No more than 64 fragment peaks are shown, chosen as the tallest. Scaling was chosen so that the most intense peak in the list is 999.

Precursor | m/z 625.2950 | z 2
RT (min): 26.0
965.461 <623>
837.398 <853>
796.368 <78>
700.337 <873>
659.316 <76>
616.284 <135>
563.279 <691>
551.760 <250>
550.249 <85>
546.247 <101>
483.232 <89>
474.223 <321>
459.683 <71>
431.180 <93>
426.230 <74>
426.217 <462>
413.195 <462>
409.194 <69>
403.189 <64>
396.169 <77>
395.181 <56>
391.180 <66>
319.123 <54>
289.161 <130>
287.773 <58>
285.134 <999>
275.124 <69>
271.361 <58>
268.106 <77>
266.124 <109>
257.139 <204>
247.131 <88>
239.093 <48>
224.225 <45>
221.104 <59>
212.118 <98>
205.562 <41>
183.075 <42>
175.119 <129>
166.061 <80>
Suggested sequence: FHQHHHHNR
Match probability: 99%
Formula: C54H72N24O12; Share of listed intensity explained: 81%; Cleavages seen: 8 of 8; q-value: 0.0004
Ions assigned: b2 285.13; y5 700.34; y6 837.40; y4 563.28; y7 965.46; b3 413.20; y3 426.22; y8^2 551.76; a2 257.14; p-H2O^2 616.28; y2 289.16; y1 175.12; int HQ 266.12; y4-NH3 546.25; y7^2 483.23; int HH-CO 247.13; b4 550.25; b3-NH3 396.17; y3-NH3 409.19; int HH 275.12; b3-H2O 395.18

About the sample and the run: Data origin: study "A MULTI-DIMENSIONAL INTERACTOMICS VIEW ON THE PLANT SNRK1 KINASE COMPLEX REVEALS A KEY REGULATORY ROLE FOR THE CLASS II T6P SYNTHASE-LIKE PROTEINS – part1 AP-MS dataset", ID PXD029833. organism=Arabidopsis thaliana. Digestion enzyme: trypsin.